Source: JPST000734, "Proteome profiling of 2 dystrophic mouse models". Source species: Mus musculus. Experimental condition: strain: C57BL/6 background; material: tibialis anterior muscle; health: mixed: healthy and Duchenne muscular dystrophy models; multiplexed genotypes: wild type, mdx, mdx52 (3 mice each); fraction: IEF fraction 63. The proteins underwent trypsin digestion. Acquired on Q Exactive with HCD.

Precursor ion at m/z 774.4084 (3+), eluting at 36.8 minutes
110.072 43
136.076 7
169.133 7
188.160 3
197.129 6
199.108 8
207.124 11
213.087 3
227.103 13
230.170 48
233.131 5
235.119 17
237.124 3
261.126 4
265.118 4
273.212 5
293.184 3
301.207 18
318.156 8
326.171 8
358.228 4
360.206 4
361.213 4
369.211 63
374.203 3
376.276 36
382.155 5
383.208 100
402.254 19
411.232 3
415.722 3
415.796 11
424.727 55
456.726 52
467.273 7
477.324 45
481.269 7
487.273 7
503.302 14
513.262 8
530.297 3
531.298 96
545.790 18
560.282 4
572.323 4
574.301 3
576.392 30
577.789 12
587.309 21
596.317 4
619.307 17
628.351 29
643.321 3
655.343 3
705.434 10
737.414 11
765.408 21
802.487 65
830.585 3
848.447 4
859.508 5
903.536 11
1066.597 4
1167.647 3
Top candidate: (tmt)-ATEPHM(ox)LETYTPEVTK(tmt) 99%
Theoretical neutral mass: 2320.2026 Da
Precursor error: +0.3 ppm
Cleavages seen: 15 of 15
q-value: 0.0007
Protein: Exportin-7 (Xpo7, Q9EPK7)
Residues: 396-411
Order taken from the database: none
Interpreted peaks: imm H 110.07; imm Y 136.08; internal TP 199.11; internal PH-CO 207.12; internal EP 227.10; cleaved tag 230.17; internal M(ox)L-CO 233.13; internal PH 235.12; internal TY-CO 237.12; internal M(ox)L 261.13; internal TY 265.12; a1 273.21; b1 301.21; internal PEV 326.17; b5-H2O++ 374.20; y1 376.28; internal PHM(ox) 382.16; b5++ 383.21; b2 402.25; b6++ 456.73; y2 477.32; a3 503.30; b7++ 513.26; b3 531.30; y3 576.39; b8++ 577.79; b9-H2O++ 619.31; b4 628.35; y4 705.43; a5 737.41; b5 765.41; y5 802.49; b6-CH4SO 848.45; y6 903.54; y7 1066.60; y8 1167.65